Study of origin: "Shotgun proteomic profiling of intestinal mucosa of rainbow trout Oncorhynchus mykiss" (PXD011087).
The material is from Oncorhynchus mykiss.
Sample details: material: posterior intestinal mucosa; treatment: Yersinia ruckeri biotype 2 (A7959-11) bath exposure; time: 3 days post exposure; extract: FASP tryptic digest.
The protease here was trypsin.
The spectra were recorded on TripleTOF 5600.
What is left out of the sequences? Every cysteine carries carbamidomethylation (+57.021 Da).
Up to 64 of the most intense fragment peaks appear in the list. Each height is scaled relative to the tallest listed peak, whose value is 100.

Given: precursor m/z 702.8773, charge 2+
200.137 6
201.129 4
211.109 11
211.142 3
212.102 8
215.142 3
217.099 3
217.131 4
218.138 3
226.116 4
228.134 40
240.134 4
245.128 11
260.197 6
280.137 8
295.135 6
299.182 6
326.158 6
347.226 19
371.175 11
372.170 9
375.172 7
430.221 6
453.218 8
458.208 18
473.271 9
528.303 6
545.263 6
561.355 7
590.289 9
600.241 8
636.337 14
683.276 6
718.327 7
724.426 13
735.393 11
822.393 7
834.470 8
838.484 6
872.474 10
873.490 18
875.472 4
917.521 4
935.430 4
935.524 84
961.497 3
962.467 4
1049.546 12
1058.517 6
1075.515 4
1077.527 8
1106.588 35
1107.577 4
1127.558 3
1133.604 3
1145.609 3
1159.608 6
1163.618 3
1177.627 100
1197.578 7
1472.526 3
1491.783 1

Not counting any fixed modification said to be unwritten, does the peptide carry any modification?
None.

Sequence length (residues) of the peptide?
Residue count: 13.

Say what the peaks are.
{"200.137": "a2", "211.109": "b2-NH3", "212.102": "int. NP", "228.134": "b2", "260.197": "y2", "347.226": "y3", "453.218": "b5-NH3", "561.355": "y5", "724.426": "y6", "917.521": "y8-H2O", "935.524": "y8", "1049.546": "y9", "1058.517": "b10", "1106.588": "y10", "1127.558": "b11-H2O", "1159.608": "y11-H2O", "1177.627": "y11"}

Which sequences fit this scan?
VQAGNPNYTISLK (confident)